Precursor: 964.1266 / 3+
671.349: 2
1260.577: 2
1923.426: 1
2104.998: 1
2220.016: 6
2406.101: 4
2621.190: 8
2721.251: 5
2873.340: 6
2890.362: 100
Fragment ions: 671.349 b6, 1260.577 y18^2+, 2104.998 y15, 2220.016 y16, 2406.101 y17, 2621.190 y19, 2890.362 prec
Candidate peptides:
1) GIVTNWDDMEK[+86.0368]IWHHTFYNELR (40%)

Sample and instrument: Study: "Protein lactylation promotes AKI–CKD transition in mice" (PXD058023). Species sampled: Mus musculus. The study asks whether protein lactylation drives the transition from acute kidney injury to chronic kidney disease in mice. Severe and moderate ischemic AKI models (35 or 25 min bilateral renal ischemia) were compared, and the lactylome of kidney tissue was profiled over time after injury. Enzyme: trypsin. Instrument = timsTOF Pro. Charge deconvolution was applied to those fragments whose charge was readable.